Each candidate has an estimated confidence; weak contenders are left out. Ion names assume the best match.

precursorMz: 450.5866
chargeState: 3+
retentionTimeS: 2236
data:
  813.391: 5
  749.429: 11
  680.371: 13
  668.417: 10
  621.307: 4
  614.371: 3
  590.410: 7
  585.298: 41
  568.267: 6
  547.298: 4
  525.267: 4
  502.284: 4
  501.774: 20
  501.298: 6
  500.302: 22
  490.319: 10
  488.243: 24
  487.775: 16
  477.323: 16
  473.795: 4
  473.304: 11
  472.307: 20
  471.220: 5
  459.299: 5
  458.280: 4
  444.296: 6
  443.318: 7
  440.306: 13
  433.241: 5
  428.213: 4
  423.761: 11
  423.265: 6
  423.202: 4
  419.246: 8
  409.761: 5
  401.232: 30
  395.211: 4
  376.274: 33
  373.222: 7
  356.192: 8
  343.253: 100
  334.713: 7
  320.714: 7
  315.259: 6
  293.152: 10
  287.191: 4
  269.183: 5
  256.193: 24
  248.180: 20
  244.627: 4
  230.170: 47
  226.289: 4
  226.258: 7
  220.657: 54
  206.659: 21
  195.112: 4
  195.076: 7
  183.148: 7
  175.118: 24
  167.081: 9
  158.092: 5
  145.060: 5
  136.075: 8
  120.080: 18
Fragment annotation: y1 +R (175.118), y4 +PSE (488.243), y4++ (244.627), y5 +P (585.298), y5++ (293.152), y7 +PM (813.391), b1 +(+229.16)-L (343.253), b2 +P (440.306), y1-NH3 (158.092), y4-NH3 (471.220), y5-NH3 (568.267), a1 (315.259), internal PPPM (423.202), cleaved tag (230.170)
Leading candidate: (+229.16)-LPPPMPPSER
Confidence: 99%
Theoretical neutral mass: 1348.7376 Da
Intensity explained: 35%
Backbone bonds with an ion: 6 of 9
Protein: Calcium homeostasis endoplasmic reticulum protein (CHERP, Q8IWX8)
Position in protein: 676-685
Residues the ladder does not order: P4-M5, P7-E9

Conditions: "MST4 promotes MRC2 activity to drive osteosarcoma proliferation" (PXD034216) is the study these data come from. The sample material stems from Homo sapiens. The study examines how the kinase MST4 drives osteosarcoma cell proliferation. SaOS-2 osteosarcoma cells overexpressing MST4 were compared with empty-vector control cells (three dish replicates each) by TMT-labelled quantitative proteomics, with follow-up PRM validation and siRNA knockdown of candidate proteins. Digested with trypsin. Instrument: Orbitrap Fusion; fragmentation: HCD.